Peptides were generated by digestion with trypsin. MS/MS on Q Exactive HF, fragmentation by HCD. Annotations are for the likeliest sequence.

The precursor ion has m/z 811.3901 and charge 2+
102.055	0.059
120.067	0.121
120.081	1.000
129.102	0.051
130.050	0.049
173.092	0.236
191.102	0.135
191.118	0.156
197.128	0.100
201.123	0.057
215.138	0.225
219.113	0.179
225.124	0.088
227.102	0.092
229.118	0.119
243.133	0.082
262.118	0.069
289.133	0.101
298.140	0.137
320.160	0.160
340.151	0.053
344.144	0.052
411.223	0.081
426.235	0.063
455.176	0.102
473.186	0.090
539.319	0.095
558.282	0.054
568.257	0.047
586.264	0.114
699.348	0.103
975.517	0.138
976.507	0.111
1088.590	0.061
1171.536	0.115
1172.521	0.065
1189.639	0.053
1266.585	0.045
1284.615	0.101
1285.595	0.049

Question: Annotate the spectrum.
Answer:
mz,ion
120.067,y1
191.102,y2
243.133,b2
473.186,b4
586.264,b5
1171.536,b10
1284.615,b11
173.092,y2-H2O
320.160,y3-H2O
225.124,b2-H2O
340.151,b3-H2O
455.176,b4-H2O
568.257,b5-H2O
1266.585,b11-H2O
102.055,a1
215.138,a2
191.118,FA-CO internal
201.123,LD-CO internal
219.113,FA internal
227.102,PE internal
229.118,LD internal
289.133,C[+57.0215]K internal
298.140,PEA internal
344.144,LDD internal
411.223,PEAI internal
426.235,KPEA internal
120.081,immonium F

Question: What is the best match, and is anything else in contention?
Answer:
#1 ELDDIC[+57.0215]KPEAIFAT (99%)

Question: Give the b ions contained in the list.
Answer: b2, b4, b5, b10 and b11.